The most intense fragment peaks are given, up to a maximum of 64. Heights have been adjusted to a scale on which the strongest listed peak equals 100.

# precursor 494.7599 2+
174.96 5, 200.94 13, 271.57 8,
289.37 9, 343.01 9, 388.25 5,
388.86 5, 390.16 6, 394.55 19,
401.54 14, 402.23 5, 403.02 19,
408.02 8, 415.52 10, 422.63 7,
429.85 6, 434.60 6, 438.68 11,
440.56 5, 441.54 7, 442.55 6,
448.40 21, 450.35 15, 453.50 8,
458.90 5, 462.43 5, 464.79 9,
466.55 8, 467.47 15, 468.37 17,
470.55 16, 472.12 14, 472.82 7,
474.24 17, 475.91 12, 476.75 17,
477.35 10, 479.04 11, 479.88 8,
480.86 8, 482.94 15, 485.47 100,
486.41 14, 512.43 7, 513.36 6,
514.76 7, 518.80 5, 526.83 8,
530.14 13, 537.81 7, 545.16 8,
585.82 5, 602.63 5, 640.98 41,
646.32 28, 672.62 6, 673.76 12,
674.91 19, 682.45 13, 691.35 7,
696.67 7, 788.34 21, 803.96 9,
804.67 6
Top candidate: SIAATAANGGR
Confidence: confident, 99%
PTMs: none | Elemental formula: C39H69N15O15 | Mass error: -4.6 ppm | Bonds covered: 6 of 10 | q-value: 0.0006 | Protein match: Hydratase (Defa_26220, A0ABQ0EBS2) | Location: 470-480 | Taxon: Desulfovibrio falkowii | Stretches of unproven order: S1-I2, N8-G10
Assignments: 174.96: y1, 200.94: b2, 343.01: b4, 403.02: y4, 474.24: y5, 485.47: parent-H2O^2, 545.16: y6, 646.32: y7, 788.34: y9

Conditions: The sample analysed here came from Desulfovibrio falkowii. Sample conditions: strain: G11 (DSM 7057); material: cells; medium: heterotrophic (acetate/H2/CO2/sulphate); time: late exponential phase. Peptides were generated by digestion with trypsin. Peptides were fragmented with CID and the spectra were recorded on LTQ Orbitrap. Fragment tolerance: 0.5 m/z.